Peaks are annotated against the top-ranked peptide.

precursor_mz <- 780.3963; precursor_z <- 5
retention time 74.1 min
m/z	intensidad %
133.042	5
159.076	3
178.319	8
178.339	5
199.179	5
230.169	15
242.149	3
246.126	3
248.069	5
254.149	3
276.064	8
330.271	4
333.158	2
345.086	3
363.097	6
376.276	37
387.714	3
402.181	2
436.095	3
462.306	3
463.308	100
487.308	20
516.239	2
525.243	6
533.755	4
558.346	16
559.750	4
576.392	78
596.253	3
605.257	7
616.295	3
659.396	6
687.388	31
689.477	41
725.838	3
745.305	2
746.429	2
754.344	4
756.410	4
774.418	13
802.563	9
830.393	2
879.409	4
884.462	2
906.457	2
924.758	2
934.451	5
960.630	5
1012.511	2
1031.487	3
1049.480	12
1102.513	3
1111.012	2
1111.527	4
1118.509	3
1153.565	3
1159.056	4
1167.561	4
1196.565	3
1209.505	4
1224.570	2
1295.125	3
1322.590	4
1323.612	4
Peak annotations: 376.276 -> y1 +K(+229.16) | 463.308 -> y2 +S | 576.392 -> y3 +I | 689.477 -> y4 +L | 802.563 -> y5 +L | 960.630 -> y7 +GT | 487.308 -> b2 +K(+229.16)E | 558.346 -> b3 +A | 687.388 -> b4 +E | 774.418 -> b5 +S | 387.714 -> b5^2 | 934.451 -> b6 +C(+57.02) | 1049.480 -> b7 +D | 525.243 -> b7^2 | 1209.505 -> b8 +C(+57.02) | 605.257 -> b8^2 | 1322.590 -> b9 +L | 725.838 -> b10^2 +Q | 754.344 -> b11^2 +G | 1111.012 -> b17^2 | 1167.561 -> b18^2 +L | 1224.570 -> b20^2 +GG | 756.410 -> b5-18 | 516.239 -> b7-18^2 | 596.253 -> b8-18^2 | 1102.513 -> b17-17^2 | 1159.056 -> b18-17^2 | 1323.612 -> b23-17^2 | 330.271 -> a1 | 659.396 -> a4 | 746.429 -> a5 | 906.457 -> a6 | 159.076 -> internal GT | 242.149 -> internal LQ | 248.069 -> internal SC(+57.02) | 276.064 -> internal C(+57.02)D | 333.158 -> internal QGF | 345.086 -> internal SC(+57.02)D-18 | 363.097 -> internal SC(+57.02)D | 402.181 -> internal C(+57.02)LQ | 436.095 -> internal C(+57.02)DC(+57.02) | 133.042 -> Imm-C(cam) | 230.169 -> tag ion
Proposed sequence: K(+229.16)EAESC(+57.02)DC(+57.02)LQGFQLTHSLGGGTGSGMGTLLISK(+229.16)
Confidence: fair, 65%
Alternative assignments: K(+229.16)EAESC(+57.02)DC(+57.02)LQGFQLTHSLGGGTGSGMGTLLLSK(+229.16) - speculative, 30%
These differ only by I and L, which have the same mass.

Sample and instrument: The sample was sourced from Homo sapiens. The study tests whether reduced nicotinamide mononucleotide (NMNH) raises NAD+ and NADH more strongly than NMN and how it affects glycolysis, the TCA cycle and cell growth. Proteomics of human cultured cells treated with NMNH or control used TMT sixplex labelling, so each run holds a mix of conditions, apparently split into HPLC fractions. Experimental condition: material: cultured cells. The enzyme used for digestion was trypsin. Instrument used: Orbitrap Fusion Lumos. Fragmentation used: HCD.